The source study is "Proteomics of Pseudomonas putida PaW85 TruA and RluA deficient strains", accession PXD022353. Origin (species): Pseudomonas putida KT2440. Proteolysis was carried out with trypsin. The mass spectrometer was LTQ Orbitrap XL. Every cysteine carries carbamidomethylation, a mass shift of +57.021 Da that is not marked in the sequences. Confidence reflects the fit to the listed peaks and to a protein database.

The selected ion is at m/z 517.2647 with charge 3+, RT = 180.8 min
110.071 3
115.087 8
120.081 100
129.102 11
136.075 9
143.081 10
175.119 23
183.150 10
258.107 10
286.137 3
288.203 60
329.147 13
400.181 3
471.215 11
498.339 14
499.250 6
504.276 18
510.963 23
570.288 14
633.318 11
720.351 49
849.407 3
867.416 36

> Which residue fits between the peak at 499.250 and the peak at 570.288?
Spacing 71.038 -> alanine (A), residue mass 71.037.

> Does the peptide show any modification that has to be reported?
No, none.

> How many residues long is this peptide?
It contains 15 residues.

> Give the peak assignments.
175.119 [y1+ +R], 288.203 [y2+ +L], 504.276 [y4+ +TD], 633.318 [y5+ +E], 720.351 [y6+ +S], 867.416 [y7+ +F], 143.081 [b2+ +AA], 499.250 [b6+], 570.288 [b7+ +A], 849.407 [y7-H2O+], 115.087 [a2+], 258.107 [int. DAA], 286.137 [int. AVD], 329.147 [int. DAAA], 120.081 [imm. F]

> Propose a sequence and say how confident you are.
AAVDAAAIFSETDLR
Probability: 0.99

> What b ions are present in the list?
b2, b6 and b7.

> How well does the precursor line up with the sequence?
The m/z calculates to 517.2667, so the error is -3.9 ppm.

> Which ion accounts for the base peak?
The peak at m/z 120.081 is assigned to imm. F, which represents the immonium ion of phenylalanine.